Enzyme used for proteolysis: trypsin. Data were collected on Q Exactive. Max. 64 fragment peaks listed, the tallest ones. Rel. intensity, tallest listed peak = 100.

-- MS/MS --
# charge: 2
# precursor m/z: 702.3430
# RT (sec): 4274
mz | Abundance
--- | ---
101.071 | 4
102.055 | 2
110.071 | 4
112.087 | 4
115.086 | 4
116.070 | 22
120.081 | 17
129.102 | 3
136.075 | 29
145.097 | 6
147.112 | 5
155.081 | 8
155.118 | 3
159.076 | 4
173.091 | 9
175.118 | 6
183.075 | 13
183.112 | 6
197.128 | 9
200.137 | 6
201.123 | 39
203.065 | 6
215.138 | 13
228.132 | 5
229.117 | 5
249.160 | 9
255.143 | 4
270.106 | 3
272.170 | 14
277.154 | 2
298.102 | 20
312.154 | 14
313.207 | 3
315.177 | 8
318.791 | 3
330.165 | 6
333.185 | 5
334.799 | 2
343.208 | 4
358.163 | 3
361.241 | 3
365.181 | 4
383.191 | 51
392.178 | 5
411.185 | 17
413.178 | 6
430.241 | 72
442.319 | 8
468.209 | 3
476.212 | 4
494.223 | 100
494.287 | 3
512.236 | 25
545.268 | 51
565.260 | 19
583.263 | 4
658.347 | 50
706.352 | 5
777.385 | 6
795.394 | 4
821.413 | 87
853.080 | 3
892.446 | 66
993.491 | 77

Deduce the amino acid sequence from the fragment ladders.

Taking the precursor at m/z 702.3430 with its charge of 2+, we get a neutral mass of 1402.671 Da.

y ladder (C-terminus first), start = water + proton (19.018):
y1 116.070: +97.052 = P
y2 272.170: +156.100 = R
y3 343.208: +71.038 = A
y4 430.241: +87.033 = S
y5 545.268: +115.027 = D
y6 658.347: +113.079 = L/I
y7 821.413: +163.066 = Y
y8 892.446: +71.033 = A
y9 993.491: +101.045 = T
What remains between the final y ion and the whole peptide (MH+)? 410.19 = a gap of unknown composition

Take a proton (1.007) as the start and read the b series from the N-terminus:
b 183.075: +182.068 = a gap of unknown composition
b 298.102: +115.027 = D
b 411.185: +113.083 = L/I
b 512.236: +101.051 = T
b 583.263: +71.027 = A

The steps fix [182.068 Da]DLTAYLDSARP, where a mass stands for residues that they leave open. Leu and Ile weigh the same, so both are written L.

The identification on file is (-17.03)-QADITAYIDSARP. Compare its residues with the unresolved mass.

182.068: (-17.03)-QA, 182.069 by calculation
Peptide mass: 1402.673 Da (calculated).

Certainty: 99%
Assigned peaks: y1 +P at 116.070, y2 +R at 272.170, y3 +A at 343.208, y4 +S at 430.241, y5 +D at 545.268, y6 +I at 658.347, y7 +Y at 821.413, y8 +A at 892.446, y9 +T at 993.491, b2 +(-17.03)-QA at 183.075, b3 +D at 298.102, b4 +I at 411.185, b5 +T at 512.236, b6 +A at 583.263, y2-NH3 at 255.143, b5-H2O at 494.223, b6-H2O at 565.260, a2 at 155.081, a3 at 270.106, a4 at 383.191, internal-TA-CO at 145.097, internal-SA at 159.076, internal-TA at 173.091, internal-IT-H2O at 197.128, internal-DI-CO at 201.123, internal-DS at 203.065, internal-IT at 215.138, internal-DI at 229.117, internal-YI-CO at 249.160, internal-YI at 277.154, internal-DIT-H2O at 312.154, internal-SAR at 315.177, internal-DIT at 330.165, internal-YID at 392.178, immonium Q at 101.071, immonium R-NH3 at 112.087, immonium Y at 136.075